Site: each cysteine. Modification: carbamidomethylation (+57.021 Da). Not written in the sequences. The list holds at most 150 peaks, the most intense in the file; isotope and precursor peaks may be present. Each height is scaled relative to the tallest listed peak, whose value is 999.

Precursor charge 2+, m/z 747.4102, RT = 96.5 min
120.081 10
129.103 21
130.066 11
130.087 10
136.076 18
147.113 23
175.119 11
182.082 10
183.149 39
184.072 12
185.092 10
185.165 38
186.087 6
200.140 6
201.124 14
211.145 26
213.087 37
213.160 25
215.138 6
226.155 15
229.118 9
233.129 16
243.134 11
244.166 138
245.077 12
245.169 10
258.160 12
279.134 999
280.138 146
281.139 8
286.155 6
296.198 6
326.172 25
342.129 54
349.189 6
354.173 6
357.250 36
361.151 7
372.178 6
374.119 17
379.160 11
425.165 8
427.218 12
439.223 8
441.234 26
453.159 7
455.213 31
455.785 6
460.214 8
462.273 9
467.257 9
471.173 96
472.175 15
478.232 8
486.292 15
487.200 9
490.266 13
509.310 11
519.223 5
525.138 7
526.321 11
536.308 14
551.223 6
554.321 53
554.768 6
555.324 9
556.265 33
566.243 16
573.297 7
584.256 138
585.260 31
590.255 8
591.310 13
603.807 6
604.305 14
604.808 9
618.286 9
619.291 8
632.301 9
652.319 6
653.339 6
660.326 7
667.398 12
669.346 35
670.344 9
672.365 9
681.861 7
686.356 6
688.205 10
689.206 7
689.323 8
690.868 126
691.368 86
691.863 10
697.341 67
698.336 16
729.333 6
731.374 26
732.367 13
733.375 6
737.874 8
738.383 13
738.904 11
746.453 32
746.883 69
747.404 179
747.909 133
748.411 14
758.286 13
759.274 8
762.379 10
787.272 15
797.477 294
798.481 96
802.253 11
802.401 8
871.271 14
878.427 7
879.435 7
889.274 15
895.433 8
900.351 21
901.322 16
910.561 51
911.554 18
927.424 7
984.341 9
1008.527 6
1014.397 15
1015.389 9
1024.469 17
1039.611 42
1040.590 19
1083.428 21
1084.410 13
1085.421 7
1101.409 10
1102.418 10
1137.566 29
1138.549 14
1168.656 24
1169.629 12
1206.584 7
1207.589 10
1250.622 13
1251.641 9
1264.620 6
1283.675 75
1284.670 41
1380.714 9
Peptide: LPDEEIPTLELPK
How sure: 0.99
Next best: none found
PTMs: none
Molecular formula: C68H112N14O23
Backbone bonds with an ion: 11 of 12
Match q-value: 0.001
Species: Saccharomyces cerevisiae
Specificity: one end was not made by the enzyme
Residues whose order the peaks leave open: P7-T8
Ions assigned: 147.11 -> y1, 244.17 -> y2, 357.25 -> y3, 486.29 -> y4, 797.48 -> y7, 910.56 -> y8, 455.79 -> y8^2, 1039.61 -> y9, 1168.66 -> y10, 1283.68 -> y11, 690.87 -> y12^2, 211.15 -> b2, 326.17 -> b3, 455.21 -> b4, 584.26 -> b5, 697.34 -> b6, 895.43 -> b8, 1008.53 -> b9, 1137.57 -> b10, 129.10 -> y1-18, 130.09 -> y1-17, 226.16 -> y2-18, 681.86 -> y12-18^2, 566.24 -> b5-18, 183.15 -> a2, 427.22 -> a4, 556.27 -> a5, 669.35 -> a6, 747.40 -> prec^2, 342.13 -> internal PDE, 372.18 -> internal EEI, 374.12 -> internal DEE, 441.23 -> internal EIPT, 471.17 -> internal PDEE, 487.20 -> internal DEEI, 554.32 -> internal PTLEL, 245.17 -> y2 M+1, 472.18 -> internal PDEE M+1, 555.32 -> internal PTLEL M+1, 585.26 -> b5 M+1, 670.34 -> a6 M+1, 691.37 -> y12^2 M+1, 747.91 -> prec^2 M+1, 748.41 -> prec^2 M+2, 798.48 -> y7 M+1, 1284.67 -> y11 M+1

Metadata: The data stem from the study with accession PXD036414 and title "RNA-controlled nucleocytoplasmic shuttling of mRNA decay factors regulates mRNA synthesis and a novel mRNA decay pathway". The sample analysed here came from Saccharomyces cerevisiae. The study asks how nucleocytoplasmic shuttling of the yeast mRNA decay factor Xrn1, imported by the karyopherin Kap120 through two nuclear localization sequences, controls mRNA synthesis and decay. Proteomics runs profile the interactome of FLAG-tagged Xrn1 purified from yeast. The digesting enzyme was trypsin. Peptides were fragmented with HCD and the spectra were recorded on Q Exactive.